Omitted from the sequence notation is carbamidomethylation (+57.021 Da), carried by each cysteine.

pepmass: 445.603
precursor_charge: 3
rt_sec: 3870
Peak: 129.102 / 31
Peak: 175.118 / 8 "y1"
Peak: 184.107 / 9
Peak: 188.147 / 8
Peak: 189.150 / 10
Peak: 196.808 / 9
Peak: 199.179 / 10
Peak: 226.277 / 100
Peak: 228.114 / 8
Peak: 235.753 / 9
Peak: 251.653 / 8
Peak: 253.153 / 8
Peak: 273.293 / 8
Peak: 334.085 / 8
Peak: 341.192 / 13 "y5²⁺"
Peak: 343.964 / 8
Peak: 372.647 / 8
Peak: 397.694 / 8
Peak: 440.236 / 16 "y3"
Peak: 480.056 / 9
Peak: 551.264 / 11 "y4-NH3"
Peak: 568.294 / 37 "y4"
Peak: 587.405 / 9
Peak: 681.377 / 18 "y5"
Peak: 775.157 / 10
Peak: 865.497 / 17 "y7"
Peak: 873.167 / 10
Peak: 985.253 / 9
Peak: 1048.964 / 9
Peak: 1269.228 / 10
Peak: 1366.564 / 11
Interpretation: DKLLALLQQHR 0.98
Share of listed intensity explained: 27%
Cleavages seen: 5 of 10
Order not fixed by the main ion series: D1-L4, A5-L6, Q9-H10

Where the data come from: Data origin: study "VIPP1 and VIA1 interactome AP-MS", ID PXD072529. Species listed for the study: Synechocystis sp. PCC 6803 and Chlamydomonas reinhardtii. The study identifies interaction partners of the chloroplast protein VIA1 and the thylakoid remodelling factor VIPP1, using FLAG and anti-VIPP1 co-immunoprecipitation with mass spectrometry in Chlamydomonas reinhardtii under standard and high light, in wild type and via1 backgrounds, with bead-only or untagged controls. A FLAG IP of a tagged VIA1 ortholog in Synechocystis sp. PCC 6803 tests conservation. Recorded for this sample: extract: co-immunoprecipitation eluate, in-gel trypsin digest. Protease for the digest: trypsin. Fragmentation by HCD.